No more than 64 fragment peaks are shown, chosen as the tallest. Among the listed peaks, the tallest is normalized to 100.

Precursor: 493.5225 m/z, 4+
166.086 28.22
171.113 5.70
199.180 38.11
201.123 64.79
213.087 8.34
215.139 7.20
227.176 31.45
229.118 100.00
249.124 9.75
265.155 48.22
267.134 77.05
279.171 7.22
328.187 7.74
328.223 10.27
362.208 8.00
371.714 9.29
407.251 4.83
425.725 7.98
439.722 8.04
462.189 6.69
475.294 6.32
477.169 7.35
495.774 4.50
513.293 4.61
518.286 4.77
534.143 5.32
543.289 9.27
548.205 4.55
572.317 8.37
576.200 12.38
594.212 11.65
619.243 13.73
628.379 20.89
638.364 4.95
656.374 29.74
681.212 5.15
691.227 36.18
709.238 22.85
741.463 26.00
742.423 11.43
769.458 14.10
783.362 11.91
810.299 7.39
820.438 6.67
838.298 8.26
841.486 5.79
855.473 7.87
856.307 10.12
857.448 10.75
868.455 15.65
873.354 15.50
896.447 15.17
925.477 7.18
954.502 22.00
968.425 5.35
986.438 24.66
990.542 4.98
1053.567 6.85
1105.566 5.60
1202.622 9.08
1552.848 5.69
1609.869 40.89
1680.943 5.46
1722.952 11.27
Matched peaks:
171.11  b2
362.21  y3
425.73  b8-18(2+)
543.29  b5
628.38  a6
638.36  b6-18
656.37  b6
868.46  b8
925.48  b9
1609.87  b15
Leading candidate: GIRESLPDGIKRATDVML
Probability: 90%
Could also be: none
Precursor error: -0.5 ppm
Explained intensity: 15%
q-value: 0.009
From protein: Adenosylhomocysteinase (ahcy-1, P27604)
Taxon: Caenorhabditis elegans
Order not shown by the fragments: G1-I2, R3-S5, P7-D8, I10-D15, V16-L18

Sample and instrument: The sample material stems from Caenorhabditis elegans. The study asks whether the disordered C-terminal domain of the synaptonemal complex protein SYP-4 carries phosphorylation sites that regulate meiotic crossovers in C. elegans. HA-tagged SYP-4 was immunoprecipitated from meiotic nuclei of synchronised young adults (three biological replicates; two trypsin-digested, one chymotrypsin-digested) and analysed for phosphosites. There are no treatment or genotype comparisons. Meiotic nuclei isolated from young adults; anti-HA immunoprecipitation of SYP-4::HA, SDS-PAGE, in-gel trypsin or chymotrypsin digestion; nanoLC C18 (HSS T3) coupled to Orbitrap Fusion Lumos, positive mode, data-dependent MS/MS; Mascot search with phospho (STY). Protease used: chymotrypsin.